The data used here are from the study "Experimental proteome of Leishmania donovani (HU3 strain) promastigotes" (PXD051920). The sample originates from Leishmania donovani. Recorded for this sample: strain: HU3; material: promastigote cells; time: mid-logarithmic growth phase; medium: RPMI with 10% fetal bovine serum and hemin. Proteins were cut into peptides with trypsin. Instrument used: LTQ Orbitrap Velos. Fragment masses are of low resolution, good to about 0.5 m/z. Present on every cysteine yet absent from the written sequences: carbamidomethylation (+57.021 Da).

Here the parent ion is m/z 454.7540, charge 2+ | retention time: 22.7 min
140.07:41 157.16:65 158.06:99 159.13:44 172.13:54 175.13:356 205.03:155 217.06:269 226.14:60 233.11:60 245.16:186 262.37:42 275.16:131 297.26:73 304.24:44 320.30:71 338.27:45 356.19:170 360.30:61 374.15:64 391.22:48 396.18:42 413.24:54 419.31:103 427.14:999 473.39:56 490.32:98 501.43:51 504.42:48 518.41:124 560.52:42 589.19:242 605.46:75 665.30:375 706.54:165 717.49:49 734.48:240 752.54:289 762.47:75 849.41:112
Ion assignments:
- y_1, 175.13
- y_2, 304.24
- y_3, 391.22
- y_4, 490.32
- y_6, 752.54
- b_2, 320.30
- b_3, 419.31
- b_4, 518.41
- b_5, 605.46
- b_6, 734.48
- y_1-H2O, 157.16
- y_4-NH3, 473.39
- b_4-NH3, 501.43
- b_6-NH3, 717.49
Ranking: {"RYVVSER": "near certain, 99%"}
PTMs: none
Calculated monoisotopic mass: 907.4876 Da
Precursor error: +6.5 ppm
Matched intensity: 31%
Bonds covered: 6 of 6
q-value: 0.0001
Precursor neutral mass: 907.493 Da